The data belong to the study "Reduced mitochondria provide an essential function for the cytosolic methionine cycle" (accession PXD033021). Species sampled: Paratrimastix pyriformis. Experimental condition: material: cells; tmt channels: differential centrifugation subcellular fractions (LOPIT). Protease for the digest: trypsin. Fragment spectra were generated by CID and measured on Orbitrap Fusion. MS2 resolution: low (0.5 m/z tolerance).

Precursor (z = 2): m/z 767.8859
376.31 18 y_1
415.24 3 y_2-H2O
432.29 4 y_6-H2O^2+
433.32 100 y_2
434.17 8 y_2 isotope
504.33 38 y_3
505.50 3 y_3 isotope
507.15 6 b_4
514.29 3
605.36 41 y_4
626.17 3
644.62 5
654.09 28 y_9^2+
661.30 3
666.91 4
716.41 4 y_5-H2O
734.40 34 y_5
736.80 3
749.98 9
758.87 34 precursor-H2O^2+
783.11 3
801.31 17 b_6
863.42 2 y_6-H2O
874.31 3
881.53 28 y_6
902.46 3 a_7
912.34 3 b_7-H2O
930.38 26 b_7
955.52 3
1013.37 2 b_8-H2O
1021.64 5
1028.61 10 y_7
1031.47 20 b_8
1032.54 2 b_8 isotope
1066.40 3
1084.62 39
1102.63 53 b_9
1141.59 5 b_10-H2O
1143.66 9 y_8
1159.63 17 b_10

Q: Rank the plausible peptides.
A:
1. DLYDFFETAGK(tmt) [0.99]

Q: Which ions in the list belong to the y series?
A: y1, y2, y3, y4, y5, y6, y7, y8 and y9.

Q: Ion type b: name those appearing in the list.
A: b4, b6, b7, b8, b9 and b10.

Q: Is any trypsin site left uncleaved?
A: Count: 0.

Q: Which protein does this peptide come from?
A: Polyadenylate-binding protein (PAPYR_3454, A0ABQ8UML7), residues 552 to 562.